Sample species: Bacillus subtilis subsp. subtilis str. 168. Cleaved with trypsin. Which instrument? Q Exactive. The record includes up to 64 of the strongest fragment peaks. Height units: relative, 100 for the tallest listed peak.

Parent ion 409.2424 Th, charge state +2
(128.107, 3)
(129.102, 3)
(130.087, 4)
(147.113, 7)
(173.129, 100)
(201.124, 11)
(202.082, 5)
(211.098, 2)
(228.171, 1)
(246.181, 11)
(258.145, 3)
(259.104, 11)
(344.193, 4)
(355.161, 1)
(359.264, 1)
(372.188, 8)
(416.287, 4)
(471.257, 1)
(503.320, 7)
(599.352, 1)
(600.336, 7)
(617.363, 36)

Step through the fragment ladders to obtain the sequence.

For the precursor at m/z 409.2424 in charge state 2+, the neutral mass is 816.470 Da.

y series, C-terminal end first, starting from the mass of water plus a proton (19.018):
y1 147.113: +128.095 = K
y2 246.181: +99.068 = V
y3 359.264: +113.083 = L/I
y4 416.287: +57.023 = G
y5 503.320: +87.033 = S
y6 617.363: +114.043 = N
Delta mass, final y ion to intact peptide (MH+): 200.11 = possibly L/I + S, or T + V

Sequence with mass gaps: (200.11 Da)NSGLVK. Any L could be I.

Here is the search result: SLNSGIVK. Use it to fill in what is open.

SL weighs 200.116, for the gap of 200.11.
Whole peptide: calculated 816.471 Da, measured 816.470.

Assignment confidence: 99%
Assigned peaks: y1-H2O 129.102 | y1-NH3 130.087 | y1 147.113 | a2 173.129 | b2 201.124 | internal NS 202.082 | y2-H2O 228.171 | y2 246.181 | internal SGI 258.145 | internal NSG 259.104 | y3 359.264 | internal LNSG 372.188 | y4 416.287 | y5 503.320 | y6-H2O 599.352 | y6-NH3 600.336 | y6 617.363